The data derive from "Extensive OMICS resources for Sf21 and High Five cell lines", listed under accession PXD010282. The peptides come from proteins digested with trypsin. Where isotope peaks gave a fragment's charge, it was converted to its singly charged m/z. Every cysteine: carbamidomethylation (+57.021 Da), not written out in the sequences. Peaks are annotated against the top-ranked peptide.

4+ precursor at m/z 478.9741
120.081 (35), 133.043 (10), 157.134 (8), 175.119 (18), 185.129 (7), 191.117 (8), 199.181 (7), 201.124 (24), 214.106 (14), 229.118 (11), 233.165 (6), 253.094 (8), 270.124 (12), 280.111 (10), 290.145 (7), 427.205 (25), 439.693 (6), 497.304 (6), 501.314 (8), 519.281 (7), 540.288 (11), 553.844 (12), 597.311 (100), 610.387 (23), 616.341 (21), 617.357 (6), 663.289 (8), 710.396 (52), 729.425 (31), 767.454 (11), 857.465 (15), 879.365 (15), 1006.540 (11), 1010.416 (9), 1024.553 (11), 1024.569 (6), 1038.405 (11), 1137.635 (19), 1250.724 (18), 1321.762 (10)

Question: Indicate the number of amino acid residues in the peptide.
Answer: Residues: 15.

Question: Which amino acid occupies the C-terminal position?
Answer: Arginine, i.e. R.

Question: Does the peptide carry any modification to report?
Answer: No.

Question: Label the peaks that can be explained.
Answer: 175.119 y1 +R, 290.145 y2 +D, 427.205 y3 +H, 214.106 y3^2, 540.288 y4 +L, 597.311 y5 +G, 710.396 y6 +L, 857.465 y7 +F, 663.289 b5-NH3, 879.365 b7-NH3, 439.693 b7-H2O^2, 1038.405 b8-H2O, 253.094 int HD, 120.081 imm. F, 133.043 imm. C(cam)

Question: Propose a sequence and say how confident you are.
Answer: QWIHDTDCFLGLHDR
Confidence: very strong
Other possibilities: none found

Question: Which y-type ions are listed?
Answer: y1, y2, y3, y4, y5, y6 and y7.

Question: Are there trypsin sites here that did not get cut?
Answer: Missed cleavages: none.

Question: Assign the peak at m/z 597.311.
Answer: mz=597.311; ion=y5; description=the last 5 residues (GLHDR), charge 1+

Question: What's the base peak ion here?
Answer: The m/z 597.311 peak is y5, meaning the last 5 residues (GLHDR), charge 1+.